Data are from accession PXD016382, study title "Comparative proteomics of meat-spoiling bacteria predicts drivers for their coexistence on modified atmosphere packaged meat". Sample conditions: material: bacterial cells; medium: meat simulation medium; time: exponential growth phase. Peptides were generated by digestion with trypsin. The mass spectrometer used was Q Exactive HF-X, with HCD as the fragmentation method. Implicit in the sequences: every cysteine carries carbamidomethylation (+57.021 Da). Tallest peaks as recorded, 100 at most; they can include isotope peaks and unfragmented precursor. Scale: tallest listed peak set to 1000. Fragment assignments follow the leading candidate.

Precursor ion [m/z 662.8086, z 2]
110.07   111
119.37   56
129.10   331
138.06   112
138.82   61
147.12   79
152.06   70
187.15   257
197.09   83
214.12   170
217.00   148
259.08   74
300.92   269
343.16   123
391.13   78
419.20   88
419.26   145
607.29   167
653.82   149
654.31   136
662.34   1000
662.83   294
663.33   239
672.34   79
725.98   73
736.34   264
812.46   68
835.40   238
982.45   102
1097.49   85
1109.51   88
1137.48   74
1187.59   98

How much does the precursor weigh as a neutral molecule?
1323.603 Da, found by subtracting 1.00728 from the m/z and multiplying the difference by 2.

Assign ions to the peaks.
y1-H2O+ = 129.10, y1+ = 147.12, b2-NH3+ = 197.09, b2+ = 214.12, b3+ = 343.16, internal NEM[Oxidation] = 391.13, y6+ = 607.29, y7-CH4SO+ = 672.34, y7+ = 736.34, y8+ = 835.40, y9+ = 982.45

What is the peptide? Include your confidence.
- VNEM[Oxidation]VEAM[Oxidation]AGNK | 99%

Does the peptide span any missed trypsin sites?
It has none.

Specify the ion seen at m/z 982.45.
The peak at m/z 982.45 is the ion y9+, which here means the last 9 residues (MVEAMAGNK), charge 1+.